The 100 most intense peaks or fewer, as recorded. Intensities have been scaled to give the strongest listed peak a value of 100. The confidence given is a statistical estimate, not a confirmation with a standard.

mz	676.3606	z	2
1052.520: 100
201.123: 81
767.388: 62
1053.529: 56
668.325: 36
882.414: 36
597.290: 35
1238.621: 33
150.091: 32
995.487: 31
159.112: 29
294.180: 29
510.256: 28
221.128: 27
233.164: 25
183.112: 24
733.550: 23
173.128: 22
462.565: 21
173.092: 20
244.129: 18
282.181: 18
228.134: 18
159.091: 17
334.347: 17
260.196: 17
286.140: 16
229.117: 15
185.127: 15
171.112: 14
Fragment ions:
294.18 → y2
510.26 → y4
597.29 → y5
668.33 → y6
767.39 → y7
882.41 → y8
995.49 → y9
1052.52 → y10
201.12 → b2
183.11 → b2-H2O
282.18 → b3-H2O
173.13 → a2
171.11 → GL internal
229.12 → LD internal
286.14 → GLD internal
1053.53 → y10 iso1
Proposed peptides:
* VTVGLDVASSEFK (confidence 99%)
Molecular formula: C60H98N14O21 | Calculated monoisotopic mass: 1350.7031 Da | Share of listed intensity explained: 66% | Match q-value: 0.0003 | Neutral mass: 1350.707 Da | Residues whose order the peaks leave open: V1-T2, S10-E11, F12-K13

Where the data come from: Experimental condition: organism: marine phytoplankton community (marine metagenome); material: seawater particulate biomass on GFF filter; setting: coastal Antarctic surface ocean, shipboard incubation; treatment: unamended control. enzyme=trypsin. Instrument for these spectra: Orbitrap Fusion.